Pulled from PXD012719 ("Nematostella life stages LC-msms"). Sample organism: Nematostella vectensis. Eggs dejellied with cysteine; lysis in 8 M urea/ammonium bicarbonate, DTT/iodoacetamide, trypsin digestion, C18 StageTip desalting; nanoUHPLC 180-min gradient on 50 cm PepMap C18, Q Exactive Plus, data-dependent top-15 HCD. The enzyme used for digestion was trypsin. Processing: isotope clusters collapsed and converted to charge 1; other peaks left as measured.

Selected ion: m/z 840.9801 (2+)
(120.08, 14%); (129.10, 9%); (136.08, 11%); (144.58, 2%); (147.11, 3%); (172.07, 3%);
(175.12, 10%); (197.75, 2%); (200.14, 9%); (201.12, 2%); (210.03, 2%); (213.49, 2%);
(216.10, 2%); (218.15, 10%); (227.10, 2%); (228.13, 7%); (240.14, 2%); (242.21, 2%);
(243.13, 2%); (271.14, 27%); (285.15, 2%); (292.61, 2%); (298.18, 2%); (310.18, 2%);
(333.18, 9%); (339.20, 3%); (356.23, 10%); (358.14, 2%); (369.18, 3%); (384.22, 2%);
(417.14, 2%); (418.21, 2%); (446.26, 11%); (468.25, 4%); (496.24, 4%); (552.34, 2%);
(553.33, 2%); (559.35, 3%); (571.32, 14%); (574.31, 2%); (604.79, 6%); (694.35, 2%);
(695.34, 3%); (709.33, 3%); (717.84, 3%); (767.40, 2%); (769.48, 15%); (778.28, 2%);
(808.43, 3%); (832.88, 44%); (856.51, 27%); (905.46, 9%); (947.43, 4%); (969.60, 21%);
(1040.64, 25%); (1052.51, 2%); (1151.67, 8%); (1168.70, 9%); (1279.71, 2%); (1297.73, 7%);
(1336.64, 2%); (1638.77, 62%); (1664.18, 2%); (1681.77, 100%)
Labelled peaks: y1 at 147.11, y2 at 218.15, y3 at 333.18, y4 at 446.26, y5 at 559.35, y7 at 769.48, y8 at 856.51, y9 at 969.60, y10 at 1040.64, y11 at 1168.70, y12 at 1297.73, b3 at 271.14, b4 at 384.22, y2-H2O at 200.14, y2-NH3 at 201.12, y11-NH3 at 1151.67, y12-H2O at 1279.71, b5-NH3 at 496.24, b7-H2O at 694.35, b7-NH3 at 695.34, b8-NH3 at 808.43, a2 at 129.10, a4 at 356.23, int. GNL at 285.15, int. ISP at 298.18, int. PLIID at 552.34
What it could be:
* VGNLEQAISPLIIDAK [firm, 99%]
Modifications: none; Calculated mass: 1679.9458 Da; Precursor mass error: -0.1 ppm; Matched intensity: 40%; Cleavages seen: 12 of 15; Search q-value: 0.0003; From protein: Vinculin (NEMVEDRAFT_v1g245872, A7SKI3); Organism: Nematostella vectensis; Order not fixed by the main ion series: V1-N3, P10-L11